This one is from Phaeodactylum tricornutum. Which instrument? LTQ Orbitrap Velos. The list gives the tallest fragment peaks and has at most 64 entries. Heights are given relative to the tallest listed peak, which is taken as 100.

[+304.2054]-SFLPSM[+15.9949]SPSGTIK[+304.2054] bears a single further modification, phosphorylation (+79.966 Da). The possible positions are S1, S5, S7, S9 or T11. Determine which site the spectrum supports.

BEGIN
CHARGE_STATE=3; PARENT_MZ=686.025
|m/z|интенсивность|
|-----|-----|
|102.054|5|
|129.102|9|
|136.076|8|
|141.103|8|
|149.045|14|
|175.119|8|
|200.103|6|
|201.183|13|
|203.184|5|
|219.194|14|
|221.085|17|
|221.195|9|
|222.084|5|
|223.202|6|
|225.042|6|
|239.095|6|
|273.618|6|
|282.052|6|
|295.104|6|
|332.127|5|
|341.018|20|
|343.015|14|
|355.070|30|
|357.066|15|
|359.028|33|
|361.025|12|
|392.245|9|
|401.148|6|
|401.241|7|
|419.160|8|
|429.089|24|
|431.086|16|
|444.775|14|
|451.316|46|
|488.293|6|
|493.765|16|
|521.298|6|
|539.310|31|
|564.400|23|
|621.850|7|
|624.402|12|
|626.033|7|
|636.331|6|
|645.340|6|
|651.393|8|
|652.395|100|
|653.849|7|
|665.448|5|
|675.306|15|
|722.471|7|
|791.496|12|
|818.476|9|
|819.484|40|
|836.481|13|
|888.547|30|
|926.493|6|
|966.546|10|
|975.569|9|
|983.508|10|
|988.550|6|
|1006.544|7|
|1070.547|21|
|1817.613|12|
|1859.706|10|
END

Site assignment: S9 ([+304.2054]-SFLPSM[+15.9949]SPS[+79.9663]GTIK[+304.2054]). The modification must be on S9, not on S7, to fit y6^2 at 493.765 and b7 at 1070.547. Ion evidence (y3 at 665.448 and y4 at 722.471) fits S9, not T11. Agreement with y6^2 at 493.765, b5 at 836.481 and b7 at 1070.547 is found for S9 but not for S5.

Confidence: 98%
Labelled peaks:
y1 451.32
y2 564.40
y3 665.45
y4 722.47
y6^2 493.77
b1 392.25
b2 539.31
b3 652.40
b5 836.48
b6 983.51
b7 1070.55
y5-H3PO4 791.50
y6-H3PO4 888.55
y6-H3PO4^2 444.78
y7-H3PO4 975.57
y7-H3PO4^2 488.29
y10-H3PO4^2 653.85
b2-H2O 521.30
b5-H2O 818.48
b7-CH4SO 1006.54
a3 624.40
PSM[+15.9949] internal 332.13
PSM[+15.9949]S internal 419.16